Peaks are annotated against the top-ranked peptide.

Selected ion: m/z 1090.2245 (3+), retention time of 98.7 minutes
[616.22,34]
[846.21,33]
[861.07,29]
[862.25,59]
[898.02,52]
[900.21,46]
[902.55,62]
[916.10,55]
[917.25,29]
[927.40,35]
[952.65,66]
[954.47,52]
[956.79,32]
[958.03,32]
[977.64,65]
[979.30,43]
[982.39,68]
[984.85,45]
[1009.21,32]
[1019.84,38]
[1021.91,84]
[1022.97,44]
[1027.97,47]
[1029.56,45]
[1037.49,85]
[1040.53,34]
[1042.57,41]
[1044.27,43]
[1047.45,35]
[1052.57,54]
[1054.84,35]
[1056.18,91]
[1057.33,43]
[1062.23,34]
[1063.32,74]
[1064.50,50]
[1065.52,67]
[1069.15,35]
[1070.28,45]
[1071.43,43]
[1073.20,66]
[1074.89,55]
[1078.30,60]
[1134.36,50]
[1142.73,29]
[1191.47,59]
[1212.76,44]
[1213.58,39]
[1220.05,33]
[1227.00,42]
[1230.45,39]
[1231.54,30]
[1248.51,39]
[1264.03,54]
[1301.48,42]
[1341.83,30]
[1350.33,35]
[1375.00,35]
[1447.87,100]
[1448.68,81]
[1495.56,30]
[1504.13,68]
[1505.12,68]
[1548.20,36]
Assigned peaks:
ion	m/z
b15^2	898.02
b9-NH3	1142.73
b22^2	1212.76
b26^2	1447.87
b27^2	1504.13
Top candidate: (+57.02)-LELAQYREVAAFAQFGSDLDAATQQLLSR
Assignment confidence: 0.35

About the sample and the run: The sample was digested using trypsin. Precursor fragmentation: CID. Fragment masses are of low resolution, good to about 0.5 m/z.